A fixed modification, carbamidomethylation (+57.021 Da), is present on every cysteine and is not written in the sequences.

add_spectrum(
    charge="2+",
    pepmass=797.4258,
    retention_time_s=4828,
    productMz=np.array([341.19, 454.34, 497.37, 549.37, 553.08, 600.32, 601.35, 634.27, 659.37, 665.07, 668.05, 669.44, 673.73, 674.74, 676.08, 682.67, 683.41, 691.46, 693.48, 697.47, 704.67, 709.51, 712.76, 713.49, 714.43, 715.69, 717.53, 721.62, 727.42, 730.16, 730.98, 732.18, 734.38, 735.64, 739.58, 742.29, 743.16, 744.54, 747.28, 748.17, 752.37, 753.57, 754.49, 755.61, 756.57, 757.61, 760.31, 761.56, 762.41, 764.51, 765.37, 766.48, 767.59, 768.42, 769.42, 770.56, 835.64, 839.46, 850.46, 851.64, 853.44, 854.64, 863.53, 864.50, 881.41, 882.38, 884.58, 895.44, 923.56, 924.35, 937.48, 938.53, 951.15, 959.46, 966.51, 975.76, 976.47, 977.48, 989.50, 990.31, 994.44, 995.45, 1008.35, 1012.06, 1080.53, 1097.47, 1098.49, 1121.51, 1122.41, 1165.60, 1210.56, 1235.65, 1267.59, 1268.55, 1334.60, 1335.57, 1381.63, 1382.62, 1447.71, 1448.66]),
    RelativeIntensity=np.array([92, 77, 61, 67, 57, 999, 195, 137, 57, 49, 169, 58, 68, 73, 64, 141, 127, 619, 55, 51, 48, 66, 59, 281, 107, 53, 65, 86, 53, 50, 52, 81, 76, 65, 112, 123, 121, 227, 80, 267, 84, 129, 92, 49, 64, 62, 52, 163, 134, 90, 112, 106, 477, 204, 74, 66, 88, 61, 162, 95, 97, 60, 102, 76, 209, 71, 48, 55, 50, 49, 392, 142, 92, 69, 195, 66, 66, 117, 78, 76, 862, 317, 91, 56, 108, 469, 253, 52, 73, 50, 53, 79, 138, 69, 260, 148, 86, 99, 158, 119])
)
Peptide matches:
1. VLNGLCSHLPNEIK [confident]
Modified residues: only the fixed ones | Formula: C69H116N20O21S | Precursor mass error: +1.6 ppm | Cleavages seen: 10 of 13 | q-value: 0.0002 | From protein: BcDNA.GH08312 (Sap-r, Q9Y125) | Residues: 563-576 | Residues whose order the peaks leave open: V1-L2, P10-E12
What each peak is: y5 at 600.32, b9 at 994.44, y12²⁺ at 691.46, y9 at 1097.47, y8 at 937.48, b9 isotope at 995.45, y6 at 713.49, b12 at 1334.60, y9 isotope at 1098.49, b8 at 881.41, a9 at 966.51, y5 isotope at 601.35, b12²⁺ at 668.05, y7 at 850.46, b13 at 1447.71, b12 isotope at 1335.57, y8 isotope at 938.53, y11 at 1267.59, y11²⁺ at 634.27, b13 isotope at 1448.66, b9-NH3 at 977.48, y9-NH3 at 1080.53, y6 isotope at 714.43, a8 at 853.44, y7 isotope at 851.64, y12 at 1381.63, b8 isotope at 882.38, y11 isotope at 1268.55, y9²⁺ at 549.37, b9-H2O at 976.47, b5 at 497.37, y10 at 1210.56

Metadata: The sample is from Drosophila melanogaster. Digestion was done with trypsin. The instrument in this experiment was LTQ Orbitrap Velos; ions were fragmented by CID. The fragment scans are low resolution (about ±0.5 m/z).